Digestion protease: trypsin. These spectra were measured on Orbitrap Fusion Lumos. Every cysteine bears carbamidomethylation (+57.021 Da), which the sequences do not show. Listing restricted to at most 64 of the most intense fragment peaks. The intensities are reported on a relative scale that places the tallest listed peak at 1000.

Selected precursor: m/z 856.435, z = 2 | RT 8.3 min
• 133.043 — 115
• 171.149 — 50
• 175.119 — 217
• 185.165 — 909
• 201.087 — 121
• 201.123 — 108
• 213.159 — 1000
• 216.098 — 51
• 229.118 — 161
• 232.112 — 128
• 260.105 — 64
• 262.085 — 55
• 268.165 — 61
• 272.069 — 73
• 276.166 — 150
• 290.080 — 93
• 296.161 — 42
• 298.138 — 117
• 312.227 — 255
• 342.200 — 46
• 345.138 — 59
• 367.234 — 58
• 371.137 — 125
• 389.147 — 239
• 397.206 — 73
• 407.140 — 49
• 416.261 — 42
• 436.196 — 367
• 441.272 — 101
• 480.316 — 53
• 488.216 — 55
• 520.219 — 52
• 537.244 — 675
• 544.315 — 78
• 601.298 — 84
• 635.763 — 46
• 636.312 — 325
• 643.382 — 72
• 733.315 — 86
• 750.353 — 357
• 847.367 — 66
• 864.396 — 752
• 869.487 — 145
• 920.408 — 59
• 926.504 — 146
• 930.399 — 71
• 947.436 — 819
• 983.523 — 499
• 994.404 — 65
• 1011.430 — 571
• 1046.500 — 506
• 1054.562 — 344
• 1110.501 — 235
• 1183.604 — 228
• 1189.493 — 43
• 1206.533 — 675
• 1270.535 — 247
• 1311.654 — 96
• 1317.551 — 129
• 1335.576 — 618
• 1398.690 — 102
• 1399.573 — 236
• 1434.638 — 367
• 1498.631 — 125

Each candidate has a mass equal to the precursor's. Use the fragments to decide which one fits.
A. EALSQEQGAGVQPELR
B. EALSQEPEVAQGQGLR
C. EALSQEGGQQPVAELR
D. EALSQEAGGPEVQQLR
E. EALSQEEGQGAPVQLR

D, namely EALSQEAGGPEVQQLR. Matches among the b and y ions: 8 for A, 6 for B, 6 for C, 12 for D and 7 for E.

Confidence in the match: confident, 99%
Peak identities:
175.119,y1
201.087,b2
296.161,b3-H2O
416.261,y3
544.315,y4
643.382,y5
869.487,y7
926.504,y8
983.523,y9
1054.562,y10
1183.604,y11
1311.654,y12
1398.690,y13
Probable co-eluting peptide: LVVECVM(+15.99)NNVTCTR, charge 2, m/z 855.90; its peaks: b2 213.159, y2 276.166, b3 312.227, y3 436.196, b4 441.272, y4 537.244, b5 601.298, y5 636.312, y6 750.353, y7 864.396, y8 1011.430, y9 1110.501, y10 1270.535, y11 1399.573